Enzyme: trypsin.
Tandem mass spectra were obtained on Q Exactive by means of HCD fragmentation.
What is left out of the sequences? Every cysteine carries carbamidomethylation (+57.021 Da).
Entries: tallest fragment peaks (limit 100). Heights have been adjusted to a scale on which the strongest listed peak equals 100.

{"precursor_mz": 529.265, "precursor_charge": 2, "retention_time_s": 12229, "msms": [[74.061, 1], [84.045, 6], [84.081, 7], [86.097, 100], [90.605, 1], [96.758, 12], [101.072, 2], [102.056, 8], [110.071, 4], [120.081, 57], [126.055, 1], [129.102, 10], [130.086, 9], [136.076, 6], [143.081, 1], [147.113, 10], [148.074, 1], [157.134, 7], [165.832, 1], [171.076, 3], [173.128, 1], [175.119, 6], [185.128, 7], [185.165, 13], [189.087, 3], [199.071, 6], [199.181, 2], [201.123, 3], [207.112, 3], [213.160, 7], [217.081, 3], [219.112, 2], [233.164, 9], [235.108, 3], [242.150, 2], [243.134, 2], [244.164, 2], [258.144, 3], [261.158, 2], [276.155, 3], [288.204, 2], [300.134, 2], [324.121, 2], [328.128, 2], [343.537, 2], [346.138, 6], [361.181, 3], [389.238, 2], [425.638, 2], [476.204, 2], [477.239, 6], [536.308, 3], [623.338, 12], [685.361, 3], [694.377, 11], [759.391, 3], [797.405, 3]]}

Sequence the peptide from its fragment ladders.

Precursor m/z = 529.265, charge = 2+, neutral mass = 1056.515 Da.

The y ions, taken from the C-terminus, build up from water plus a proton (19.018):
y1 147.113: +128.095 = K
y2 276.155: +129.042 = E
y3 389.238: +113.083 = L/I
y4 536.308: +147.070 = F
y5 623.338: +87.030 = S
y6 694.377: +71.039 = A
Subtracting the last y ion from MH+: 363.15 = residues not identified by this step

These singly charged ions give only part of the sequence: <gap 363.15>ASFLEK. L = Leu or Ile.

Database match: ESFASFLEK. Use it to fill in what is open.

ESF weighs 363.143, for the gap of 363.15.
Whole peptide: calculated 1056.513 Da, measured 1056.515.

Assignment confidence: confident, 99%
Marked peaks: 86.097 [imm L/I]; 120.081 [imm F]; 623.338 [y5]; 694.377 [y6]; 129.102 [y1-H2O]; 147.113 [y1]; 233.164 [internal FL-CO]; 130.086 [y1-NH3]; 102.056 [a1]; 84.081 [imm K-NH3]; 84.045 [imm E-H2O]; 199.071 [b2-H2O]; 346.138 [b3-H2O]; 189.087 [a2]; 276.155 [y2]; 536.308 [y4]; 217.081 [b2]; 235.108 [internal SF]; 207.112 [internal SF-CO]; 258.144 [y2-H2O]; 243.134 [internal LE]; 389.238 [y3]; 261.158 [internal FL]; 219.112 [internal FA]